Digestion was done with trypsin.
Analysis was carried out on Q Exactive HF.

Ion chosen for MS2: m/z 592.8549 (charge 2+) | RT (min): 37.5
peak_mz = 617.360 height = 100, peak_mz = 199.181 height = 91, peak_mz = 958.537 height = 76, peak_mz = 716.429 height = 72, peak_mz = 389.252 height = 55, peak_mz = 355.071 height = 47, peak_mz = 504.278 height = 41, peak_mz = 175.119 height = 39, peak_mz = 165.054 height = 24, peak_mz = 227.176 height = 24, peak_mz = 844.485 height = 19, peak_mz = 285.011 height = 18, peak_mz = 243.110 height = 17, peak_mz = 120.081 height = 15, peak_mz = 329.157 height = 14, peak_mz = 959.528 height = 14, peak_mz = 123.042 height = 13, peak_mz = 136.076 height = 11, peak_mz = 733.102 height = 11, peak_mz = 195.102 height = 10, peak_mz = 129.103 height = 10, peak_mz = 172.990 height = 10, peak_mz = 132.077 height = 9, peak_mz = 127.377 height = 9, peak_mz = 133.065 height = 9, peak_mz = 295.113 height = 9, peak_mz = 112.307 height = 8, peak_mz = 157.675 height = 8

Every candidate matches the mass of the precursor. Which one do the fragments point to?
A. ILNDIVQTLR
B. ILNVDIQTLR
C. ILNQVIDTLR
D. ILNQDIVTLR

Answer: C
Matching the b and y ions to the spectrum gives 5 for A, 5 for B, 8 for C and 6 for D.

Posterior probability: 0.99
Peak annotations:
- 175.119: y1
- 389.252: y3
- 504.278: y4
- 617.360: y5
- 716.429: y6
- 844.485: y7
- 958.537: y8
- 227.176: b2
- 199.181: a2
- 243.110: int(NQ)